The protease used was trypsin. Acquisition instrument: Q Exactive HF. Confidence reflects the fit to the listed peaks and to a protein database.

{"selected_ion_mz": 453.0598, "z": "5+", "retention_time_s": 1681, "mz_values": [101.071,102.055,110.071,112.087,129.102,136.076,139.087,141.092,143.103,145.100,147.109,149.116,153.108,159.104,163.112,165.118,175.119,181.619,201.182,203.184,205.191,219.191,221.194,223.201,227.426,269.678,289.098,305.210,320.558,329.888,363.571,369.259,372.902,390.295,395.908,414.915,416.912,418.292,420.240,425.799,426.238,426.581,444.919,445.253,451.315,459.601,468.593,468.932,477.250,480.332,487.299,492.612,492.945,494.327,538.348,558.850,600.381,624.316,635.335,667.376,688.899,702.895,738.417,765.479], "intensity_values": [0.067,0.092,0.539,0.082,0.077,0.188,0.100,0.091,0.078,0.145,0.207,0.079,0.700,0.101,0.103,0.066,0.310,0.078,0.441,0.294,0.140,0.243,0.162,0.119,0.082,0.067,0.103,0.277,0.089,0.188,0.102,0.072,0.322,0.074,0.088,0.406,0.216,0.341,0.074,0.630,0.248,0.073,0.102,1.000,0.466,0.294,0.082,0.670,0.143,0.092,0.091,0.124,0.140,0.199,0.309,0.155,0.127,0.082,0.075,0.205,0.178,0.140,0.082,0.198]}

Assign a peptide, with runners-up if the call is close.
* (itraq8)-LK(itraq8)HEC(cam)GAAFTSK(itraq8), 99%

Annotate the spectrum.
451.32 → y1
538.35 → y2
269.68 → y2²⁺
418.29 → b1
425.80 → b2²⁺
494.33 → b3²⁺
329.89 → b3³⁺
558.85 → b4²⁺
372.90 → b4³⁺
667.38 → b6²⁺
445.25 → b6³⁺
702.90 → b7²⁺
468.93 → b7³⁺
738.42 → b8²⁺
492.61 → b8³⁺
390.30 → a1
289.10 → internal C(cam)GA
102.06 → E immonium
110.07 → H immonium
305.21 → intact tag
492.95 → b8³⁺ M+1

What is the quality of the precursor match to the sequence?
Calculated m/z: 453.0626; error: -6.2 ppm.

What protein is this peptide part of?
Cullin-4B (CUL4B, A0A452FK65), residues 747 to 758; the same sequence is also encoded elsewhere (other genes: 3).